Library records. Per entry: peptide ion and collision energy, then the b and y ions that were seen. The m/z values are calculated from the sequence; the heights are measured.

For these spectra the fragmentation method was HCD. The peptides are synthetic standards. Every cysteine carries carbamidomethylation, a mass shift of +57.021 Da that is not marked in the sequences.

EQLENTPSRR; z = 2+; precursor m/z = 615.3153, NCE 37
[175.12, 99] = y1
[258.11, 100] = b2
[365.70, 63] = y6++
[371.19, 17] = b3
[430.22, 11] = y7++
[486.76, 32] = y8++
[515.30, 31] = y4
[550.79, 68] = y9++
[616.35, 10] = y5
[730.40, 15] = y6
[859.44, 9] = y7
[972.52, 11] = y8
[1055.51, 31] = b9

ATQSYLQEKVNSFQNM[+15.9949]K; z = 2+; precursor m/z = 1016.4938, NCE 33
[147.11, 21] = y1
[173.09, 13] = b2
[294.15, 61] = y2
[301.15, 23] = b3
[388.18, 81] = b4
[408.19, 100] = y3
[492.23, 14] = y8++
[536.25, 19] = y4
[551.25, 17] = b5
[664.33, 19] = b6
[683.32, 51] = y5
[741.37, 24] = y12++
[770.35, 43] = y6
[792.39, 16] = b7
[866.42, 24] = y14++
[884.39, 94] = y7
[930.45, 45] = y15++
[983.46, 79] = y8
[1049.53, 23] = b9
[1111.56, 63] = y9
[1148.59, 65] = b10
[1240.60, 68] = y10
[1368.66, 53] = y11
[1481.74, 26] = y12

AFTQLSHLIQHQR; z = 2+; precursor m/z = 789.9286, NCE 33
[175.12, 34] = y1
[219.11, 45] = b2
[303.18, 21] = y2
[320.16, 18] = b3
[440.24, 39] = y3
[448.22, 14] = b4
[466.26, 12] = y7++
[509.78, 14] = y8++
[561.30, 9] = b5
[566.32, 13] = y9++
[568.30, 53] = y4
[630.35, 11] = y10++
[638.84, 1] = b11++
[648.34, 6] = b6
[680.88, 39] = y11++
[681.38, 92] = y5
[754.41, 11] = y12++
[785.39, 13] = b7
[794.46, 56] = y6
[898.48, 17] = b8
[931.52, 53] = y7
[1011.56, 11] = b9
[1018.55, 100] = y8
[1131.64, 38] = y9
[1139.62, 6] = b10
[1259.70, 12] = y10
[1276.68, 3] = b11
[1360.74, 10] = y11
[1404.74, 2] = b12

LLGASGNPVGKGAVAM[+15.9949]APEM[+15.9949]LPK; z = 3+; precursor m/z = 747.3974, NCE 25
[147.11, 1] = y1
[227.18, 37] = b2
[244.17, 14] = y2
[284.20, 18] = b3
[355.23, 12] = b4
[357.25, 2] = y3
[365.69, 5] = y6++
[401.21, 2] = y7++
[442.27, 5] = b5
[474.73, 7] = y8++
[499.29, 3] = b6
[504.29, 2] = y4
[510.25, 12] = y9++
[526.30, 2] = b12++
[559.78, 3] = y10++
[561.82, 8] = b13++
[611.35, 7] = b14++
[613.33, 11] = b7
[633.33, 1] = y5
[646.87, 8] = b15++
[687.86, 2] = y13++
[710.38, 10] = b8
[716.37, 9] = y14++
[720.39, 12] = b16++
[730.38, 47] = y6
[755.91, 13] = b17++
[765.90, 2] = y15++
[801.42, 24] = y7
[809.45, 6] = b9
[814.43, 61] = y16++
[868.95, 2] = b19++
[871.45, 11] = y17++
[899.96, 24] = y18++
[942.47, 1] = b20++
[943.48, 43] = y19++
[948.45, 17] = y8
[979.00, 8] = y20++
[994.57, 1] = b11
[999.01, 7] = b21++
[1007.51, 100] = y21++
[1019.49, 19] = y9
[1064.05, 4] = y22++
[1118.56, 5] = y10
[1122.63, 6] = b13
[1221.69, 7] = b14
[1246.62, 2] = y12
[1292.73, 2] = b15
[1510.80, 1] = b17

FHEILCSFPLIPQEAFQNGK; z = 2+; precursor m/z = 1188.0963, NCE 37
[147.11, 1] = y1
[204.13, 5] = y2
[285.13, 68] = b2
[318.18, 12] = y3
[414.18, 100] = b3
[446.24, 9] = y4
[527.26, 30] = b4
[593.30, 15] = y5
[640.35, 15] = b5
[664.34, 11] = y6
[793.38, 7] = y7
[800.38, 6] = b6
[887.41, 6] = b7
[1018.50, 39] = y9
[1034.48, 6] = b8
[1114.56, 1] = y19++
[1131.58, 4] = y10
[1244.61, 3] = b10
[1341.72, 4] = y12
[1357.70, 2] = b11

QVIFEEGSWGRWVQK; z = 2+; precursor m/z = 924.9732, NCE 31
[147.11, 17] = y1
[228.13, 100] = b2
[275.17, 28] = y2
[341.22, 52] = b3
[374.24, 14] = y3
[488.29, 7] = b4
[560.32, 7] = y4
[616.81, 3] = y10++
[617.33, 10] = b5
[681.33, 7] = y11++
[716.42, 3] = y5
[738.36, 7] = b12++
[746.37, 7] = b6
[754.87, 24] = y12++
[773.44, 28] = y6
[811.41, 48] = y13++
[851.92, 10] = b14++
[860.94, 7] = y14++
[959.52, 21] = y7
[1046.55, 21] = y8
[1103.57, 66] = y9
[1232.62, 48] = y10
[1289.63, 7] = b11
[1361.66, 48] = y11
[1475.71, 7] = b12
[1508.73, 72] = y12
[1574.78, 17] = b13
[1621.81, 38] = y13

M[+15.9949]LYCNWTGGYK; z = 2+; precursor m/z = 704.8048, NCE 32
[147.11, 18] = y1
[261.13, 70] = b2
[310.18, 13] = y2
[367.20, 16] = y3
[424.22, 49] = y4
[493.21, 4] = y8++
[525.27, 67] = y5
[574.75, 4] = y9++
[584.22, 1] = b4
[698.26, 2] = b5
[711.35, 35] = y6
[825.39, 48] = y7
[985.42, 90] = y8
[1099.43, 1] = b9
[1148.48, 100] = y9
[1261.57, 14] = y10

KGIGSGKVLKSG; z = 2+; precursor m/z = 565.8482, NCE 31
[163.07, 4] = y2
[186.12, 6] = b2
[291.17, 29] = y3
[299.21, 14] = b3
[356.23, 5] = b4
[404.25, 8] = y4
[420.77, 10] = b9++
[473.29, 6] = y10++
[484.82, 100] = b10++
[501.80, 12] = y11++
[528.33, 29] = b11++
[628.38, 9] = b7
[727.45, 16] = b8
[832.49, 24] = y9
[840.53, 56] = b9
[945.57, 9] = y10
[1002.59, 26] = y11

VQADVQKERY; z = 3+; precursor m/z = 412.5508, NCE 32
[228.13, 47] = b2
[298.16, 3] = y4++
[299.17, 3] = b3
[338.18, 40] = y2
[362.19, 13] = y5++
[411.73, 62] = y6++
[414.20, 13] = b4
[467.22, 67] = y3
[469.24, 53] = y7++
[504.76, 88] = y8++
[568.79, 17] = y9++
[595.32, 100] = y4
[723.38, 72] = y5
[822.45, 22] = y6
[937.47, 27] = y7
[1008.51, 7] = y8

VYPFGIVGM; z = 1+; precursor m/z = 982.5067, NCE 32
[150.06, 9] = y1
[207.08, 8] = y2
[263.14, 47] = b2
[306.15, 29] = y3
[360.19, 19] = b3
[419.23, 5] = y4
[476.25, 4] = y5
[564.28, 53] = b5
[623.32, 4] = y6
[677.37, 81] = b6
[720.37, 100] = y7
[776.43, 10] = b7
[883.44, 10] = y8

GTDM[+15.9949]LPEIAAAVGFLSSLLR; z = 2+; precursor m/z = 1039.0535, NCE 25
[175.12, 3] = y1
[274.10, 2] = b3
[288.20, 2] = y2
[401.29, 2] = y3
[421.14, 9] = b4
[488.32, 3] = y4
[534.22, 36] = b5
[575.35, 8] = y5
[631.28, 2] = b6
[688.44, 7] = y6
[760.32, 5] = b7
[772.45, 12] = y15++
[828.99, 4] = y16++
[835.50, 6] = y7
[873.40, 18] = b8
[892.53, 39] = y8
[944.44, 11] = b9
[991.59, 17] = y9
[1015.48, 8] = b10
[1062.63, 21] = y10
[1086.51, 8] = b11
[1133.67, 28] = y11
[1185.58, 11] = b12
[1204.70, 42] = y12
[1242.60, 2] = b13
[1317.79, 8] = y13
[1389.67, 2] = b14
[1446.83, 4] = y14
[1502.76, 2] = b15
[1543.88, 100] = y15
[1656.97, 4] = y16

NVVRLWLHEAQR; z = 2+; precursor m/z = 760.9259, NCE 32
[175.12, 100] = y1
[214.12, 46] = b2
[313.19, 11] = b3
[374.21, 93] = y3
[469.29, 29] = b4
[503.26, 18] = y4
[509.80, 32] = b8++
[574.32, 32] = b9++
[582.37, 11] = b5
[604.84, 11] = y9++
[609.84, 25] = b10++
[640.32, 50] = y5
[654.37, 18] = y10++
[673.87, 32] = b11++
[753.40, 54] = y6
[768.45, 14] = b6
[881.54, 46] = b7
[939.48, 54] = y7
[1018.59, 39] = b8
[1052.56, 64] = y8
[1147.64, 54] = b9
[1218.67, 18] = b10
[1346.73, 36] = b11